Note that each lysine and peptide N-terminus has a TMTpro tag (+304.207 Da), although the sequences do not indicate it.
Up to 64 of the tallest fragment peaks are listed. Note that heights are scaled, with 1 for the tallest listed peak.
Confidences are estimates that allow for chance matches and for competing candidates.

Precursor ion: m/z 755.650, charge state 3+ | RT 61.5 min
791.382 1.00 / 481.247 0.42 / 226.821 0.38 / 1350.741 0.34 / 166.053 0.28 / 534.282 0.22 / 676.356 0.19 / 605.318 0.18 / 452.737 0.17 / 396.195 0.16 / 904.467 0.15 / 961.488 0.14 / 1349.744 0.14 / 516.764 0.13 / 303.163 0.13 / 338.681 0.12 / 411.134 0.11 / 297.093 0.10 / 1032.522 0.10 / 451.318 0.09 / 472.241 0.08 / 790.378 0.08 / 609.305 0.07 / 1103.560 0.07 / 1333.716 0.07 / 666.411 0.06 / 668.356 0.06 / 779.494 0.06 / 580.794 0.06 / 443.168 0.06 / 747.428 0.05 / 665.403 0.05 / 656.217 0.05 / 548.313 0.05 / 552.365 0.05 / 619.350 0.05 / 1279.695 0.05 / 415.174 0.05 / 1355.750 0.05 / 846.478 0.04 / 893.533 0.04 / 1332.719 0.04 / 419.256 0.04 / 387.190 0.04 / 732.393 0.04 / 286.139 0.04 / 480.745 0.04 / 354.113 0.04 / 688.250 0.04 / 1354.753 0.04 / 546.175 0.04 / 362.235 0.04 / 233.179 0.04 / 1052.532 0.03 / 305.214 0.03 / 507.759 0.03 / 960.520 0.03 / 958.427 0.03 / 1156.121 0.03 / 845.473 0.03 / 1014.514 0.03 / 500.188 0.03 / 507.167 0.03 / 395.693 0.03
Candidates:
1. NDAADLGAAGGM[+15.9949]GGMGGMGGMM[+15.9949]	45%
2. NDAADLGAAGGMGGM[+15.9949]GGMGGMM[+15.9949]	40%
3. NDAADLGAAGGM[+15.9949]GGMGGMGGM[+15.9949]M	5%
Observed mass: 2263.928 Da
Peak labels (best match): y1 (166.05), DLG internal (286.14), y2 (297.09), whole tag (305.21), y3 (354.11), y4 (411.13), b1 (419.26), b2 (534.28), b3 (605.32), y7 (656.22), b4 (676.36), b5 (791.38), b6 (904.47), b7 (961.49), b8-H2O (1014.51), b8 (1032.52), b9 (1103.56)
Probable co-eluting peptide: GWANLNTK (2+), giving y1 (451.32), b2 (548.31), y2 (552.37), b3 (619.35), y3 (666.41), y4 (779.49), b5 (846.48), y5 (893.53), b6 (960.52)

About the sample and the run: The peptides result from digestion with trypsin. The mass spectrometer used for acquisition was Orbitrap Fusion Lumos.